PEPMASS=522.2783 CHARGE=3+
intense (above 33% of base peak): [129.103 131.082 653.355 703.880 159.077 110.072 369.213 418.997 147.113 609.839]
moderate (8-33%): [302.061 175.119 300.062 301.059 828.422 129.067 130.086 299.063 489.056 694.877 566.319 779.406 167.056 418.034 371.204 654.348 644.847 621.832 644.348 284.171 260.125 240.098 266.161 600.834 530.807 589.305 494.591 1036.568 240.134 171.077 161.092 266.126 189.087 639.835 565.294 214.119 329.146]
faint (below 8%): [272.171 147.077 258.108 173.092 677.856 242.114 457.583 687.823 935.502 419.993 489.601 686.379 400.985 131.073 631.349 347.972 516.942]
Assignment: SATSSASRPHVLSHK (high)
Modifications: none
Theoretical neutral mass: 1563.8118 Da
Matched intensity: 59%
Protein: FERM, ARHGEF and pleckstrin domain-containing protein 1 (FARP1, Q9Y4F1)
Organism: Homo sapiens
Observed mass: 1563.813 Da
Peak annotations: 110.072: imm H, 129.103: y1-H2O, 130.086: y1-NH3, 131.082: a2, 147.113: y1, 159.077: b2, 161.092: internal TS-CO, 171.077: internal TS-H2O, 173.092: internal AT, 189.087: internal TS, 242.114: b3-H2O, 260.125: b3, 266.161: y2-H2O, 284.171: y2, 329.146: b4-H2O, 371.204: y3, 530.807: y9 2+, 566.319: y10 2+, 589.305: b12-NH3 2+, 600.834: y11-H2O 2+, 609.839: y11 2+, 644.348: y12-H2O 2+, 644.847: y12-NH3 2+, 653.355: y12 2+, 694.877: y13-H2O 2+, 703.880: y13 2+

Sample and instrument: Species listed for the study: Homo sapiens and Mus musculus. Digested with trypsin. What were the spectra measured on? Q Exactive.